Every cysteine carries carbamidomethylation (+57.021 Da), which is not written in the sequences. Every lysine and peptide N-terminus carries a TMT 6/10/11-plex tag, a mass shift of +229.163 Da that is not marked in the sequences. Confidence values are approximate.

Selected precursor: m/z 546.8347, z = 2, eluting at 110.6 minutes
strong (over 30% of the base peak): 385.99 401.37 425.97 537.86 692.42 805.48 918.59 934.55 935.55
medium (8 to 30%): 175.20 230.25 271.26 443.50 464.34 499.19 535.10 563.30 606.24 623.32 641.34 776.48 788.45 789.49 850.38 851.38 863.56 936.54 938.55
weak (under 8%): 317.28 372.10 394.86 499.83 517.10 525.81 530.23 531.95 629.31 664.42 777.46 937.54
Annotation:
175.20 → y(1)
271.26 → y(2)-NH3
317.28 → b(1)
401.37 → y(3)
464.34 → b(2)
530.23 → y(4)
537.86 → parent-H2O²⁺
563.30 → b(3)
629.31 → y(5)
664.42 → a(4)
692.42 → b(4)
776.48 → y(6)
805.48 → b(5)
918.59 → b(6)
Best hit: SFVELLR - very high, 99%
PTMs: only the fixed ones | Explained intensity: 48% | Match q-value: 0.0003 | Taxon: Paratrimastix pyriformis | Precursor neutral mass: 1091.655 Da | Order not shown by the fragments: none

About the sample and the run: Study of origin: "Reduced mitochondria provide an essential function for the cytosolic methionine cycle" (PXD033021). Material from Paratrimastix pyriformis was analysed. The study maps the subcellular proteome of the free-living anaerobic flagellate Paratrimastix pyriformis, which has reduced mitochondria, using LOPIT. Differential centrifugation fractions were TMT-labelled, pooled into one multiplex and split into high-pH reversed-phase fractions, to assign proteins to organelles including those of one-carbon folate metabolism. The sample: material: cells; tmt channels: differential centrifugation subcellular fractions (LOPIT). The digest was prepared with trypsin. Spectra were recorded on Orbitrap Fusion using CID fragmentation. MS2 resolution: low (0.5 m/z tolerance).